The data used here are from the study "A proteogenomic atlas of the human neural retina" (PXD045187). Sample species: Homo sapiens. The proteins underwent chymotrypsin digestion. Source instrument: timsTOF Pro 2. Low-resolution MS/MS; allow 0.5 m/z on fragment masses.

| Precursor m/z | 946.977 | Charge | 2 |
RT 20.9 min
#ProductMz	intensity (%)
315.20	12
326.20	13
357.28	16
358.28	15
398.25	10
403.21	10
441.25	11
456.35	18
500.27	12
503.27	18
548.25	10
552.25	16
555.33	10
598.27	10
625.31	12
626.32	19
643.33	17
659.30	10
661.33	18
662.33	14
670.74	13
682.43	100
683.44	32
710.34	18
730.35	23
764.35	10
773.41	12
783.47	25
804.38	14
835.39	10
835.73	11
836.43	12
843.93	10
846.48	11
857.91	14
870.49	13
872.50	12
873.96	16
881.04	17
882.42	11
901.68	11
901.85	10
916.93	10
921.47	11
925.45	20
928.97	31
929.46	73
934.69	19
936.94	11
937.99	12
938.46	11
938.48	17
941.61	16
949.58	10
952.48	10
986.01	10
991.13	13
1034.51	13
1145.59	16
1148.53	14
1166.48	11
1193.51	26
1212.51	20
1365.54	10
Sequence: ASISGSSASSTSSTPEVKPL, 0.99
Calculated mass: 1891.9375 Da; Matched intensity: 33%; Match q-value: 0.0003; Protein: Arf-GAP domain and FG repeat-containing protein 1 (AGFG1, P52594); Neutral mass: 1891.939 Da; Cleavage: one end was not made by the enzyme
Assignments: y3 = 357.28, b5-18 = 398.25, y4 = 456.35, b6 = 503.27, b8-18 = 643.33, b8 = 661.33, y6 = 682.43, y6 13C = 683.44, b9-18 = 730.35, y7 = 783.47, b10 = 835.39, y8 = 870.49, precursor-18(2+) = 937.99, y11 = 1145.59, b14-18 = 1193.51